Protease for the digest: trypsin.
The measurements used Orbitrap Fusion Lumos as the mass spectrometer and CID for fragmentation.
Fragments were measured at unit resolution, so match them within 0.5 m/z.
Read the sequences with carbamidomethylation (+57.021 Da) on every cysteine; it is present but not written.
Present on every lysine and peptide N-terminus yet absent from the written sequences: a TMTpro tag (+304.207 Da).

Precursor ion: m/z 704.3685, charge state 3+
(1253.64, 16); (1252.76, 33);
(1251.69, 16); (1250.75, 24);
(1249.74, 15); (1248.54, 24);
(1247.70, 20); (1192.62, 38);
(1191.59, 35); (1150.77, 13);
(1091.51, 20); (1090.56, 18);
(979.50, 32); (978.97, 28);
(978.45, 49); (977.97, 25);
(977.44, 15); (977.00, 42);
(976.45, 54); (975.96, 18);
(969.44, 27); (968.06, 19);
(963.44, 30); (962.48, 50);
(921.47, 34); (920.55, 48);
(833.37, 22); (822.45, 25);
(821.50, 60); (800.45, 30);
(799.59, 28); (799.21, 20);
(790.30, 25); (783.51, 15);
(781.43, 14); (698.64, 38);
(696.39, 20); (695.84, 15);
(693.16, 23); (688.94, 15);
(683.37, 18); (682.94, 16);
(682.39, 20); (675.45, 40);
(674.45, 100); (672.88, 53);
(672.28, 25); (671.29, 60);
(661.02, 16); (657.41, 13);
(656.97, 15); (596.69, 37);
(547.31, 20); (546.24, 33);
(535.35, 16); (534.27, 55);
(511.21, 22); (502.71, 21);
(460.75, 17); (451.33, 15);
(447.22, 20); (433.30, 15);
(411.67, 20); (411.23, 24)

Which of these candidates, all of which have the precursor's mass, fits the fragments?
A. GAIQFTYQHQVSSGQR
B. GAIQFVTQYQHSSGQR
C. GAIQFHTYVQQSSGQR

B
Compare the matched b and y ions: 10 for A, 16 for B and 11 for C.

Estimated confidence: very high, 99%
Peak identities: 447.22 [y4], 534.27 [y5], 671.29 [y6], 962.48 [y8], 1090.56 [y9], 1191.59 [y10], 596.69 [y10++], 783.51 [y13++], 433.30 [b2], 674.45 [b4], 821.50 [b5], 920.55 [b6], 656.97 [b9++], 781.43 [y7-H2O], 546.24 [y9++ or b3], 698.64 [precursor-H2O+++], 535.35 [y5 isotope], 672.28 [y6 isotope], 675.45 [b4 isotope], 822.45 [b5 isotope], 921.47 [b6 isotope], 963.44 [y8 isotope]